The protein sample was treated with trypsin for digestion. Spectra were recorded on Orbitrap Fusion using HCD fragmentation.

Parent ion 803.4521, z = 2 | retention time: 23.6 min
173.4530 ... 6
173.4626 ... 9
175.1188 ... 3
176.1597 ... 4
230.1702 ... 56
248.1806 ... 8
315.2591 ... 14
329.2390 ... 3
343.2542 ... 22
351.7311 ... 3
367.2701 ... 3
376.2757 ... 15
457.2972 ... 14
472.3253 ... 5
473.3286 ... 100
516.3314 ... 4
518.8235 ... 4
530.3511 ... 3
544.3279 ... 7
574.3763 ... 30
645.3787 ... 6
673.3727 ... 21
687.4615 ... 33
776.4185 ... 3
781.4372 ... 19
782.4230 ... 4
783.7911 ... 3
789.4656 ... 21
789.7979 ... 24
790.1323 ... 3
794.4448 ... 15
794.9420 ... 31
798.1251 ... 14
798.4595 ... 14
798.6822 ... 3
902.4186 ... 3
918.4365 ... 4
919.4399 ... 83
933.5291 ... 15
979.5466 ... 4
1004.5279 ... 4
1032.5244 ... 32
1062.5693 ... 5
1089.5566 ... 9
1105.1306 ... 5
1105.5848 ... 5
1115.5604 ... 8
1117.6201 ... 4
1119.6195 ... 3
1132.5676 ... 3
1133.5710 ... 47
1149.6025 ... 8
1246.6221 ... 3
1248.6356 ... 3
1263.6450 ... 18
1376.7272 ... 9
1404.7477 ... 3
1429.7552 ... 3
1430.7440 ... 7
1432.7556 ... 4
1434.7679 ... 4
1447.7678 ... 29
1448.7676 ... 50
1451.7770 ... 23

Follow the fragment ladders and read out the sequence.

The precursor at m/z 803.4521 with charge 2+ has a neutral mass of 1604.890 Da.

Start at 19.018 (water plus a proton) and follow the y series from the C-terminus:
y1 376.2757: +357.2579 = K(+229.16)
y2 473.3286: +97.0529 = P
y3 574.3763: +101.0477 = T
y4 687.4615: +113.0852 = L/I
y6 933.5291: +246.0676 = perhaps D + M (order unknown)
y7 1062.5693: +129.0402 = E
y8 1149.6025: +87.0332 = S
y9 1263.6450: +114.0425 = N
The whole peptide (MH+) lies 342.25 above the last y ion, matching L/I with the terminal +229.16

b ladder, read from the N-terminal end, beginning with a proton (1.007):
b1 343.2542: +342.2469 = L/I with the terminal +229.16
b2 457.2972: +114.0430 = N
b3 544.3279: +87.0307 = S
b4 673.3727: +129.0448 = E
b6 919.4399: +246.0672 = perhaps D + M (order unknown)
b7 1032.5244: +113.0845 = L/I
b8 1133.5710: +101.0466 = T
What is left from the last b ion to MH+ less water: 454.32 = perhaps K(+229.16) + P (order unknown)

The steps fix (+229.16)-LNSE<246.0672>LTPK(+229.16), where a mass stands for residues that they leave open. Any L could be I.

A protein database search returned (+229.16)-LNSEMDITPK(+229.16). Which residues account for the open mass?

246.0672: MD, 246.067 by calculation
Total: 1604.885 Da calculated, 1604.890 Da from the precursor.

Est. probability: 0.99
Assigned peaks:
mz,ion
230.1702,intact tag
315.2591,a1
343.2542,b1
376.2757,y1
457.2972,b2
473.3286,y2
516.3314,a3
544.3279,b3
574.3763,y3
645.3787,a4
673.3727,b4
687.4615,y4
794.4448,p-18^2
794.9420,p-17^2
902.4186,b6-17
919.4399,b6
933.5291,y6
1004.5279,a7
1032.5244,b7
1062.5693,y7
1115.5604,b8-18
1132.5676,y8-17
1133.5710,b8
1149.6025,y8
1246.6221,y9-17
1263.6450,y9